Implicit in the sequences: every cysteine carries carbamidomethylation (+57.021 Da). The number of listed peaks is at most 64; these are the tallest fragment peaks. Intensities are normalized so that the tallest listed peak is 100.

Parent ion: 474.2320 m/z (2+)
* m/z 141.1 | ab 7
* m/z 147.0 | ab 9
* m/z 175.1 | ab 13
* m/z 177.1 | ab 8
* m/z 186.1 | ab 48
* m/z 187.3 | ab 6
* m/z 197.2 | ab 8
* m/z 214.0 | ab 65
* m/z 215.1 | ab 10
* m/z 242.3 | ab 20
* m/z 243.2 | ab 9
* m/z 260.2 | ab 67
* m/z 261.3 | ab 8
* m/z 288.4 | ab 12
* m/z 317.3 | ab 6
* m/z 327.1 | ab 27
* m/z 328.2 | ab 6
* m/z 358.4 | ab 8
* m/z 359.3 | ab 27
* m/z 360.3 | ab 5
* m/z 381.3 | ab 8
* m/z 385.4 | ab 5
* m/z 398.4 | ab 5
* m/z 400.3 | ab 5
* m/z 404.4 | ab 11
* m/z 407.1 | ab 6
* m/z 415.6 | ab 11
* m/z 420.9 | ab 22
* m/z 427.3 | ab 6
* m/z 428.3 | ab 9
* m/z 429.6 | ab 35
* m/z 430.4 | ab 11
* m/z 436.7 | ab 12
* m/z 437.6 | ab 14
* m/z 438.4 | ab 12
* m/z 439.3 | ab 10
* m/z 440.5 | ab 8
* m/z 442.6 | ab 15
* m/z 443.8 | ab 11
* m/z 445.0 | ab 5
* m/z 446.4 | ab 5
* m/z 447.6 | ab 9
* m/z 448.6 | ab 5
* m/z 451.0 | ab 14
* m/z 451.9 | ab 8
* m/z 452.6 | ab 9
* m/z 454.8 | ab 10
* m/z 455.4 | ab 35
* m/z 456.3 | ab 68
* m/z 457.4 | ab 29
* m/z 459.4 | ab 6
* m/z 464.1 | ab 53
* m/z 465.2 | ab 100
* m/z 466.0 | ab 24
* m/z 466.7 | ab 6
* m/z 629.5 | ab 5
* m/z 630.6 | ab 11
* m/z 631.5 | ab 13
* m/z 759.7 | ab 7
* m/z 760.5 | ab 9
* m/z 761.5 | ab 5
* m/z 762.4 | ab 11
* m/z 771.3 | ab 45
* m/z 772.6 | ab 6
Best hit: unknown

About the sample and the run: This sample is of Mus musculus origin. Conditions of this sample: run type: fraction series; material: bone marrow-derived macrophage conditioned medium; medium: serum-free medium; time: 24 hours culture; extract: SDS-PAGE gel slices, in-gel trypsin digest. The enzyme used for digestion was trypsin. Measurements were performed with LTQ Orbitrap as the instrument. Fragment tolerance: 0.5 m/z.